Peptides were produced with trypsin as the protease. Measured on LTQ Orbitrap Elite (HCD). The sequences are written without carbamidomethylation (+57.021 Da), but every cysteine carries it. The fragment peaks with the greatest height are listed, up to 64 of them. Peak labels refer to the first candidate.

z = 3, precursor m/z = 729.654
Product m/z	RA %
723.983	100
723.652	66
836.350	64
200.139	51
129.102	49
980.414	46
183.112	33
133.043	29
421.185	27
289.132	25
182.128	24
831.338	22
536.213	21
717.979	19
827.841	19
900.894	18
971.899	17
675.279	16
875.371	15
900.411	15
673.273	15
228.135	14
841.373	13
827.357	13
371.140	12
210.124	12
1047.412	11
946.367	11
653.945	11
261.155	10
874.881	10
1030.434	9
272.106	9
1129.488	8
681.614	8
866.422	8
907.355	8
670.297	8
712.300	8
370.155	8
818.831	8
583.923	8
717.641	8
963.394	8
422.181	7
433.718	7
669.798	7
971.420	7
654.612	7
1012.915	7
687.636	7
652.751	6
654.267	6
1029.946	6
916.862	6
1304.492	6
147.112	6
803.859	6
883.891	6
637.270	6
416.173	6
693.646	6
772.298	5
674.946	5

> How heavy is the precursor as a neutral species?
The value is 2185.940 Da, the product of (m/z − 1.00728) and 3.

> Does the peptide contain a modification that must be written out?
No reportable modification.

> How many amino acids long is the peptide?
The peptide is 18 residues long.

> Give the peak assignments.
147.11 y1, 261.16 y2, 421.19 y3, 536.21 y4, 673.27 y5, 831.34 y7, 416.17 y7^2, 946.37 y8, 1047.41 y9, 1304.49 y11, 652.75 y11^2, 836.35 y14^2, 980.41 y16^2, 653.95 y16^3, 1029.95 y17^2, 228.14 b2, 883.89 b15^2, 129.10 y1-H2O, 827.84 y14-NH3^2, 971.90 y16-NH3^2, 210.12 b2-H2O, 370.16 b3-H2O, 371.14 b3-NH3, 866.42 b7-NH3, 433.72 b7-NH3^2, 669.80 b11-H2O^2, 670.30 b11-NH3^2, 874.88 b15-H2O^2, 875.37 b15-NH3^2, 200.14 a2, 723.65 parent-H2O^3, 723.98 parent-NH3^3, 289.13 int. CK, 133.04 imm C(cam)

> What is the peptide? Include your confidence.
QVCKPRNPCTDGTHDCNK
ID confidence: very strong